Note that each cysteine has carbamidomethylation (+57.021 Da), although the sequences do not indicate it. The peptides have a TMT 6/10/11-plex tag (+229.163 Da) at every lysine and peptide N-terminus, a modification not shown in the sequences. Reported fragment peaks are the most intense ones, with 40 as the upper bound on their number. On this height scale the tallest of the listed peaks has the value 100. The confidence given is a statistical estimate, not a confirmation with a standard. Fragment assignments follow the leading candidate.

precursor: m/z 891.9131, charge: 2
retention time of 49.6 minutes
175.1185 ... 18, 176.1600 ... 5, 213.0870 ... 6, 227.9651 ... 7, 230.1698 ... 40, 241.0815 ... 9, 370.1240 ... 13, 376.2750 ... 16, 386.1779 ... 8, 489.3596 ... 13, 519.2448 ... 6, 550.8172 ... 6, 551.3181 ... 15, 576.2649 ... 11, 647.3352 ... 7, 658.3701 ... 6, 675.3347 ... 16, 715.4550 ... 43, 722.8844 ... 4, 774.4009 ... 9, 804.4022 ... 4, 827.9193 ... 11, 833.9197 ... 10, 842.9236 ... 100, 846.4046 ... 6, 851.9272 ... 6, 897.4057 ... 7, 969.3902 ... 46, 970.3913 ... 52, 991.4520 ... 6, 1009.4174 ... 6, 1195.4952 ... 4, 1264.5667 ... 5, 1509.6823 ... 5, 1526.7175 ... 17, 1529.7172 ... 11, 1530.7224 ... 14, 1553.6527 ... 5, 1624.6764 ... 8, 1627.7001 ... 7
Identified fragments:
| m/z | ion |
|---|---|
| 175.12 | y1 |
| 1009.42 | y9 |
| 1264.57 | y12 |
| 519.24 | b2 |
| 576.26 | b3 |
| 675.33 | b4 |
| 774.40 | b5 |
| 991.45 | b7 |
| 647.34 | a4 |
| 230.17 | tag ion |
Ranking:
1. CEGVVCGIGATCDR, probability 90%
Molecular formula: C67[13C]4H120N21[15N]O25S3
Calculated monoisotopic mass: 1781.8062 Da
Cleavages seen: 6 of 13
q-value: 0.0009
From protein: Dumpy, isoform Q (dpy, M9PB30)
Position in protein: 1315-1328
Species: Drosophila melanogaster

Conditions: Species: Drosophila melanogaster. The sample: material: embryos; time: 18-24 h after egg laying; extract: anti-HA immunoprecipitation; mixed conditions: BRWD3-HA IP and Oregon-R control IP, 3 replicates each. Peptides were generated by digestion with trypsin. MS instrument: Orbitrap Fusion | fragmentation: HCD.